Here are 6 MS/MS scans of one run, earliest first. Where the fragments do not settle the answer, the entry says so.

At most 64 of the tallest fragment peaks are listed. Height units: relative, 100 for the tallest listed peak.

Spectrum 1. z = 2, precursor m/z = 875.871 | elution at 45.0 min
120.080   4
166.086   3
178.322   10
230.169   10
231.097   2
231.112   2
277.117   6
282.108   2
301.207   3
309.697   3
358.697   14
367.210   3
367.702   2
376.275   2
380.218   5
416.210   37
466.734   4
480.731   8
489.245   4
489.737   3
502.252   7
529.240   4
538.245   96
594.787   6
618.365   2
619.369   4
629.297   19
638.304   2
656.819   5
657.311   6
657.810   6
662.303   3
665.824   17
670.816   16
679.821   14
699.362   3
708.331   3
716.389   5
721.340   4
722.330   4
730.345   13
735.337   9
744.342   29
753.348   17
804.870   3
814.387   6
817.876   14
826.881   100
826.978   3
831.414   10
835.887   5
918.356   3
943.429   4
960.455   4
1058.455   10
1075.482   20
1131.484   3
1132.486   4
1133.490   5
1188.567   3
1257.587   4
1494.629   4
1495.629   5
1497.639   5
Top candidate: [+229.1629]-ASRGDDEDIS[+79.9663]TEF
Chance of being right: 70%
Other possibilities: [+229.1629]-ASRGDDEDIST[+79.9663]EF (25%)
Marked peaks under the best match: imm(F) at 120.08 | y1 at 166.09 | tag ion at 230.17 | internal-TE at 231.10 | y2-H2O at 277.12 | b1 at 301.21 | b6(2+) at 416.21 | b7(2+) at 480.73 | b8-H2O(2+) at 529.24 | b8(2+) at 538.25 | b9(2+) at 594.79 | b10-H3PO4(2+) at 629.30 | b11-H3PO4(2+) at 679.82 | b5-NH3 at 699.36 | b5 at 716.39 | b12-H3PO4(2+) at 744.34 | b6-NH3 at 814.39 | p-H3PO4(2+) at 826.88 | b6 at 831.41 | b7-NH3 at 943.43 | b7 at 960.46 | b8-NH3 at 1058.46 | b8 at 1075.48 | b9 at 1188.57 | b10-H3PO4 at 1257.59

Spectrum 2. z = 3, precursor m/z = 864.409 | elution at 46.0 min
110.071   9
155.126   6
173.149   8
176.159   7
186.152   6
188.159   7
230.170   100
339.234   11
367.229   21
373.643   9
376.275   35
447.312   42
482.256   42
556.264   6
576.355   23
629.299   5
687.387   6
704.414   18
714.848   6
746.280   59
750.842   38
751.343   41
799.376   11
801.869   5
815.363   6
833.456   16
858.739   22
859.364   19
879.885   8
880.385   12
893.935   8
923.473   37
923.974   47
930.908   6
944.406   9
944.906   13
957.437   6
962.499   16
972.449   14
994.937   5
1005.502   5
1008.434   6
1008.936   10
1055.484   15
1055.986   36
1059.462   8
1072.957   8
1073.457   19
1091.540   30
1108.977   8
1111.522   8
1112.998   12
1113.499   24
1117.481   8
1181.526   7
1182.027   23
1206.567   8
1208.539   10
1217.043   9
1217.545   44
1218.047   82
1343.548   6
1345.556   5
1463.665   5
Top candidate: [+229.1629]-HDC[+45.9877]DLLREQDEEEQEAK[+229.1629]
Chance of being right: 75%
Other possibilities: something else (25%)
Marked peaks: imm(H) at 110.07 | tag ion at 230.17 | a1 at 339.23 | b1 at 367.23 | b4(2+) at 373.64 | y1 at 376.28 | y2 at 447.31 | b2 at 482.26 | b7-NH3(2+) at 556.26 | y3 at 576.36 | b8(2+) at 629.30 | y4-NH3 at 687.39 | y4 at 704.41 | b4 at 746.28 | b10(2+) at 750.84 | b10(2+) isotope at 751.34 | y11-NH3(2+) at 801.87 | b11(2+) at 815.36 | y5 at 833.46 | p-NH3(3+) at 858.74 | b5 at 859.36 | b12(2+) at 879.89 | b12(2+) isotope at 880.39 | y13(2+) at 923.47 | y13(2+) isotope at 923.97 | b13(2+) at 944.41 | b13(2+) isotope at 944.91 | y6 at 962.50 | b6 at 972.45 | b14(2+) at 1008.43 | b14(2+) isotope at 1008.94 | y15(2+) at 1055.48 | y15(2+) isotope at 1055.99 | b15(2+) at 1072.96 | b15(2+) isotope at 1073.46 | y7 at 1091.54 | b7-NH3 at 1111.52 | y16(2+) at 1113.00 | y16(2+) isotope at 1113.50 | y8 at 1206.57 | y10 at 1463.67

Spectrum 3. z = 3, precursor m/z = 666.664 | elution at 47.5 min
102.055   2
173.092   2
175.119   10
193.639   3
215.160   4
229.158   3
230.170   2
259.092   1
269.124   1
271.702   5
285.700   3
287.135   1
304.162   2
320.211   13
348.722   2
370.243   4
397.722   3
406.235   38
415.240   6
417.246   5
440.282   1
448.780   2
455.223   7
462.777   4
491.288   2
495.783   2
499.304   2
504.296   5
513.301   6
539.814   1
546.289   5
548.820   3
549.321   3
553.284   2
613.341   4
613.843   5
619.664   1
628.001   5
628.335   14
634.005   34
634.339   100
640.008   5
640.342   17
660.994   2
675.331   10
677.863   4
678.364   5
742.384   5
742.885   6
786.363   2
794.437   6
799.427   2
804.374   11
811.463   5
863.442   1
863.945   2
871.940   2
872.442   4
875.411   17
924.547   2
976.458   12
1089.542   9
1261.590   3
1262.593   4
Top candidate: [+229.1629]-RAIS[+79.9663]GDLTAEEELER
Chance of being right: 99%
Other possibilities: none found
Modifications: a TMT 6/10/11-plex tag on the N-terminus and phosphorylation on S4
Marked peaks: imm(E) at 102.06 | internal-TA at 173.09 | y1 at 175.12 | b1(2+) at 193.64 | b2(2+) at 229.16 | tag ion at 230.17 | internal-EE at 259.09 | b3(2+) at 285.70 | y2-NH3 at 287.14 | y2 at 304.16 | b4-H3PO4(2+) at 320.21 | b5-H3PO4(2+) at 348.72 | b6-H3PO4(2+) at 406.24 | y3 at 417.25 | b2-NH3 at 440.28 | b6(2+) at 455.22 | b7-H3PO4(2+) at 462.78 | b8-H3PO4(2+) at 513.30 | y4 at 546.29 | b9-H3PO4(2+) at 548.82 | b9-H3PO4(2+) isotope at 549.32 | b8-H2O(2+) at 553.28 | b10-H3PO4(2+) at 613.34 | b10-H3PO4(2+) isotope at 613.84 | p-H3PO4(3+) at 634.01 | y5 at 675.33 | b11-H3PO4(2+) at 677.86 | b11-H3PO4(2+) isotope at 678.36 | b12-H3PO4(2+) at 742.38 | b12-H3PO4(2+) isotope at 742.89 | y6-H2O at 786.36 | y6 at 804.37 | b6-H3PO4 at 811.46 | b14-H3PO4(2+) at 863.44 | b14-H3PO4(2+) isotope at 863.95 | y7 at 875.41 | b7-H3PO4 at 924.55 | y8 at 976.46 | y9 at 1089.54 | y11 at 1261.59 | y11 isotope at 1262.59

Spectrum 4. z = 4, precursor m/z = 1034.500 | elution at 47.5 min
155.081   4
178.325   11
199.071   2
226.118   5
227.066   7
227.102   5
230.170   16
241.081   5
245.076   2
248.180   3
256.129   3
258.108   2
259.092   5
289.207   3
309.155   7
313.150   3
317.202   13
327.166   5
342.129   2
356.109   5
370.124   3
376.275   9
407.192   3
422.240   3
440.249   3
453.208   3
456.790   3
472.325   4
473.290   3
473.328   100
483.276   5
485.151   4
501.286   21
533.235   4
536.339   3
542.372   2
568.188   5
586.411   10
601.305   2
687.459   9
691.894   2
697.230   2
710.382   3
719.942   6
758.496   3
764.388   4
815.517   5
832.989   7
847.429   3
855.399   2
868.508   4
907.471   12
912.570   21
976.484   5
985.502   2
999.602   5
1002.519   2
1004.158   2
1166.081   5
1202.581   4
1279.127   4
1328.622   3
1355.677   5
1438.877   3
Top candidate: [+229.1629]-SPSPPPDGS[+79.9663]PAAT[+79.9663]PEIRVNHEPEPASGASPGATIPK[+229.1629] picked at isotope +1
Chance of being right: 40%
Other possibilities: [+229.1629]-SPSPPPDGS[+79.9663]PAAT[+79.9663]PEIRVN[+0.9840]HEPEPASGASPGATIPK[+229.1629] (40%); [+229.1629]-SPSPPPDGS[+79.9663]PAATPEIRVNHEPEPAS[+79.9663]GASPGATIPK[+229.1629] picked at isotope +1 (5%); something else (15%)
Marked peaks under the best match: internal-PG at 155.08 | internal-PGA at 226.12 | internal-PE at 227.10 | tag ion at 230.17 | internal-PAS at 256.13 | a1 at 289.21 | internal-PASG at 313.15 | b1 at 317.20 | internal-PGAT at 327.17 | y1 at 376.28 | internal-PPPD at 407.19 | internal-PGATI at 440.25 | y7(2+) at 456.79 | a3 at 473.29 | y2 at 473.33 | b3-H2O at 483.28 | b3 at 501.29 | y3 at 586.41 | y4 at 687.46 | y13(2+) at 691.89 | y5 at 758.50 | y6 at 815.52 | b7 at 907.47 | y7 at 912.57 | y8 at 999.60

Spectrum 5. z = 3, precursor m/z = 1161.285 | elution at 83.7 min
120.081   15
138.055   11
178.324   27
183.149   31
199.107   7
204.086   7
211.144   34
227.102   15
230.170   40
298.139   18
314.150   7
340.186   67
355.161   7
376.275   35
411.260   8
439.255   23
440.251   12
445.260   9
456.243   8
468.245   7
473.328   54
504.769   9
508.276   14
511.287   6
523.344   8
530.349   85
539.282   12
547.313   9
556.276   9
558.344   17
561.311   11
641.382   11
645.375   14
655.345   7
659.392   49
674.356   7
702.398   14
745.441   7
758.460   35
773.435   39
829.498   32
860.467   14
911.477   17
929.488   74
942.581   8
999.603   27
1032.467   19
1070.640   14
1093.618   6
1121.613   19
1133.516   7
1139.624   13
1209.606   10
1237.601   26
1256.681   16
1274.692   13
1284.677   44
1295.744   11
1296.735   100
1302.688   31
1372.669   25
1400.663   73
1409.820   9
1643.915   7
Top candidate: [+229.1629]-GSALSGASSPLYPLEVS[+79.9663]FLPEAGLAVQ[+0.9840]GPK[+229.1629]
Chance of being right: 90%
Other possibilities: none found
Modifications: a TMT 6/10/11-plex tag on the N-terminus, phosphorylation on S17, deamidation on Q27 and a TMT 6/10/11-plex tag on K30
Marked peaks: imm(F) at 120.08 | internal-PL-CO at 183.15 | internal-PE-CO at 199.11 | internal-PL at 211.14 | internal-PE at 227.10 | tag ion at 230.17 | internal-PEA at 298.14 | internal-PLE at 340.19 | internal-PEAG at 355.16 | y1 at 376.28 | internal-PLEV at 439.26 | b3 at 445.26 | internal-PEAGL at 468.25 | y2 at 473.33 | y3 at 530.35 | internal-PEAGLA at 539.28 | b4 at 558.34 | y4-H2O at 641.38 | b5 at 645.38 | y4 at 659.39 | b6 at 702.40 | a7 at 745.44 | y5 at 758.46 | b7 at 773.44 | y6 at 829.50 | b8 at 860.47 | b9-H2O at 929.49 | y7 at 942.58 | y8 at 999.60 | y9 at 1070.64 | b11-H2O at 1139.62 | y11 at 1296.74 | b12-H2O at 1302.69 | y12 at 1409.82

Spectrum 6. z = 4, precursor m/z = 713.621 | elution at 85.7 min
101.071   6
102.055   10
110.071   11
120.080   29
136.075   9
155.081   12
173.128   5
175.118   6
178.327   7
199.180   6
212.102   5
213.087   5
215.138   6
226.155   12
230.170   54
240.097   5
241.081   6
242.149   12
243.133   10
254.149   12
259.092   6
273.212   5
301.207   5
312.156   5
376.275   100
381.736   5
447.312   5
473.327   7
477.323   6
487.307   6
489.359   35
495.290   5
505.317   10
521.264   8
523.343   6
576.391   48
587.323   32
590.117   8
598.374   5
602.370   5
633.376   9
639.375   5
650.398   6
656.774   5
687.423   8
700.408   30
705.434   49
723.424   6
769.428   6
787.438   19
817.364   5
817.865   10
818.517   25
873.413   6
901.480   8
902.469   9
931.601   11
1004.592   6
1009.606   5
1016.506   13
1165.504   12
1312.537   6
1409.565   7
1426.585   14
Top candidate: [+229.1629]-ELDLSNN[+0.9840]C[+45.9877]M[+15.9949]GGPGVLQLLESLK[+229.1629]
Chance of being right: 65%
Other possibilities: [+229.1629]-ELDLSN[+0.9840]NC[+45.9877]M[+15.9949]GGPGVLQLLESLK[+229.1629] (35%)
Marked peaks under the best match: imm(Q) at 101.07 | imm(E) at 102.06 | internal-GP at 155.08 | internal-GGP at 212.10 | internal-LE-CO at 215.14 | tag ion at 230.17 | internal-LQ at 242.15 | internal-LE at 243.13 | internal-PGV at 254.15 | y1 at 376.28 | y2 at 489.36 | internal-PGVLQ at 495.29 | y3 at 576.39 | b3 at 587.32 | y4-H2O at 687.42 | b4 at 700.41 | y4 at 705.43 | b5-H2O at 769.43 | b5 at 787.44 | y5 at 818.52 | b6 at 901.48 | y6 at 931.60 | b7 at 1016.51 | b8 at 1165.50 | b9 at 1312.54 | b11-NH3 at 1409.57 | b11 at 1426.59

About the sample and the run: The sample analysed here came from Mus musculus. The study asks how the natural compound Corylin delays aging in mice, using proteome, phosphoproteome and lysine acetylome profiling of quadriceps, kidney and liver from male and female mice. Young, aged, and aged Corylin-treated mice are compared, with samples multiplexed by TMT 10-plex labeling alongside a pooled reference channel. These runs are the phosphoproteome part. Recorded for this sample: strain: C57BL/6J; material: quadriceps muscle; extract: TiO2 phosphopeptide enrichment (acetyl-lysine flow-through); sex: female; mixed groups: young, aged, aged + Corylin, pooled reference. Enzyme used for proteolysis: trypsin. Run on Orbitrap Fusion Lumos.